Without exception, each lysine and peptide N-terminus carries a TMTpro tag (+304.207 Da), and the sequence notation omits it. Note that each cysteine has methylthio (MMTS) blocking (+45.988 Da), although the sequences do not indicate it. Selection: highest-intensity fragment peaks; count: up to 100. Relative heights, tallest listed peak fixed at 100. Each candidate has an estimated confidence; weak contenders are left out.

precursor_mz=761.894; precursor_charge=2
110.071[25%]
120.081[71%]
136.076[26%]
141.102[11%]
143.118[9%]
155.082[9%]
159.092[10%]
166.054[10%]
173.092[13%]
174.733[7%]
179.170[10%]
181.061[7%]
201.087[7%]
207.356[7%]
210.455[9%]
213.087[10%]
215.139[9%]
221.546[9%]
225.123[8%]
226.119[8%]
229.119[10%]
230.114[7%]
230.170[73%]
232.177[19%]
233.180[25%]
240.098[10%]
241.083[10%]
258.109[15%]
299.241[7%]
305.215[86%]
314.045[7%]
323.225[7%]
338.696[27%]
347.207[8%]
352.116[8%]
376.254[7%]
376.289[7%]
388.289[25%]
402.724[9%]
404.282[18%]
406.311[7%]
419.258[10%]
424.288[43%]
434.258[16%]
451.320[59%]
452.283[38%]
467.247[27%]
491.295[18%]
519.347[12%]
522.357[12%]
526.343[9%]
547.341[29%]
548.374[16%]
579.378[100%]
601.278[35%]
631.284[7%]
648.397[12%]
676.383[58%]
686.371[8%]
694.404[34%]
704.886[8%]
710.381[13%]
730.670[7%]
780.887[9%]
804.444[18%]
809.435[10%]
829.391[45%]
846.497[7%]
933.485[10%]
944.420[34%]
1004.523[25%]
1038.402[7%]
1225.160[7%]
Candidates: {"FCLDN[Deamidated]GAK": "firm"}
Modifications: deamidation on N5
Matched intensity: 41%
Protein's organism: Homo sapiens
Order taken from the database: none
Peaks accounted for: y1 = 451.320, y2 = 522.357, y3 = 579.378, y4 = 694.404, y5 = 809.435, b1 = 452.283, b2 = 601.278, b4 = 829.391, b5 = 944.420, a1 = 424.288, a3 = 686.371, F immonium = 120.081, intact tag = 305.215

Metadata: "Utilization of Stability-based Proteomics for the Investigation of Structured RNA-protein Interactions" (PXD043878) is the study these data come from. Taxonomy: Homo sapiens. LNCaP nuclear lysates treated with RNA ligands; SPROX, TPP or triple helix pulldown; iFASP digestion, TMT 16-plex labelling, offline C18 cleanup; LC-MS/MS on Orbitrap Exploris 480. The peptides result from digestion with trypsin. Which instrument and fragmentation? Orbitrap Exploris 480 and HCD.